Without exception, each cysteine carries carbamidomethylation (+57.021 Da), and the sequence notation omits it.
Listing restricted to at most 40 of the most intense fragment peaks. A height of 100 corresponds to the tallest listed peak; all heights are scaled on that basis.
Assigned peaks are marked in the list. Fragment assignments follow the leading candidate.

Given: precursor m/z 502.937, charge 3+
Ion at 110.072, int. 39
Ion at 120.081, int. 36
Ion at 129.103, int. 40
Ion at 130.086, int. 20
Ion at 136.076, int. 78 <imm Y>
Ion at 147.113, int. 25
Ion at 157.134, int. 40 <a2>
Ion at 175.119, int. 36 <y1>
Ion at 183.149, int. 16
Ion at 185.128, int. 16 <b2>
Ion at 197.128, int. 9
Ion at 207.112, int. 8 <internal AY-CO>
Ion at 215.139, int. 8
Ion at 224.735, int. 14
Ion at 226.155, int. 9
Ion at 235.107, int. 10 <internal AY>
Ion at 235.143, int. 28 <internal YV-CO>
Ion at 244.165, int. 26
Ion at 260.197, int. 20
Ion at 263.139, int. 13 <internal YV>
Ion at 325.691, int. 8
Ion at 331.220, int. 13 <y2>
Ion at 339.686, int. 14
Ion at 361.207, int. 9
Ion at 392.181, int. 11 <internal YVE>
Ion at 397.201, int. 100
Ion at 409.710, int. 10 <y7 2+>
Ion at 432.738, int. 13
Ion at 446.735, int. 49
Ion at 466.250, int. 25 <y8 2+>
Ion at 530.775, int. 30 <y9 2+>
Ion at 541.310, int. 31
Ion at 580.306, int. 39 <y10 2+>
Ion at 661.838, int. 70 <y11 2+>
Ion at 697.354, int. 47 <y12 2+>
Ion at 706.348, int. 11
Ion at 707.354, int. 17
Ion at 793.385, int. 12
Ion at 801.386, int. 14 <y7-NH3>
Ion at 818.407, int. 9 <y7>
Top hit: LAYVEIGEATERR
Confidence: 99%
Modifications: none; Theoretical neutral mass: 1505.7838 Da; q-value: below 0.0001; Order taken from the database: G7-E11

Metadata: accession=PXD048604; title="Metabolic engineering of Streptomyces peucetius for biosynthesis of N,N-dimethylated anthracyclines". The biological material was derived from Streptomyces peucetius subsp. caesius. The peptides result from digestion with trypsin. The mass spectrometer used was Q Exactive HF, with HCD as the fragmentation method.